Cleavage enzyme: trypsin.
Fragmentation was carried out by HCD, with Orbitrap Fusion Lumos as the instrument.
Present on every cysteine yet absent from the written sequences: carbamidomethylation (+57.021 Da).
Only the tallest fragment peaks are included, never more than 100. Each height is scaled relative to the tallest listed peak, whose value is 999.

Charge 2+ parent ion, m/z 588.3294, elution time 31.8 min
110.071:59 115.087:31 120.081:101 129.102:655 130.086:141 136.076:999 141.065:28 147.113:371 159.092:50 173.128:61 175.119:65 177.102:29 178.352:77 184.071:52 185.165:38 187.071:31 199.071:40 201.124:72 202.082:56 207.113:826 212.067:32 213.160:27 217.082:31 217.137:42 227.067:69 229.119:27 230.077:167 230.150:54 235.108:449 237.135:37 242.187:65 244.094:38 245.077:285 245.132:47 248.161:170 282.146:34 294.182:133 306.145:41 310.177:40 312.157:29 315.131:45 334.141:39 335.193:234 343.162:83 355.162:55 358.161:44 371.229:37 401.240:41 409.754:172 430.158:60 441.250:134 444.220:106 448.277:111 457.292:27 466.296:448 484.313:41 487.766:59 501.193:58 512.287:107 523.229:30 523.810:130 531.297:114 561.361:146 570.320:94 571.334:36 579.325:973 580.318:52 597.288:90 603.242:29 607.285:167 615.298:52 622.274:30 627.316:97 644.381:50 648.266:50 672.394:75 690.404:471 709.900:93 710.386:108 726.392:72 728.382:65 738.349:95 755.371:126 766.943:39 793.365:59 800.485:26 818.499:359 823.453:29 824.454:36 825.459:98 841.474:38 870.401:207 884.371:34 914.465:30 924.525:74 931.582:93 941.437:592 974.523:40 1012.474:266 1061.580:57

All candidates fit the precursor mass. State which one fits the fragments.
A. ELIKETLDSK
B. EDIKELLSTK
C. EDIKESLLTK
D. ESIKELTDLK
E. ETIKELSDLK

EDIKELLSTK (B).

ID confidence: 99%
Fragment annotation:
147.113 → y1
248.161 → y2
335.193 → y3
448.277 → y4
561.361 → y5
690.404 → y6
818.499 → y7
409.754 → y7++
931.582 → y8
466.296 → y8++
523.810 → y9++
245.077 → b2
358.161 → b3
615.298 → b5
728.382 → b6
841.474 → b7
129.102 → y1-H2O
130.086 → y1-NH3
230.150 → y2-H2O
672.394 → y6-H2O
800.485 → y7-H2O
401.240 → y7-NH3++
457.292 → y8-H2O++
227.067 → b2-H2O
597.288 → b5-H2O
823.453 → b7-H2O
217.082 → a2
579.325 → precursor-H2O++
371.229 → internal-IKE
484.313 → internal-IKEL
Likely interfering peptide: YAADQDAFFK (2+), giving b2 235.108, y2 294.182, b3 306.145, y3 441.250, y4 512.287, y5 627.316, y6 755.371, y7 870.401, y8 941.437, y9 1012.474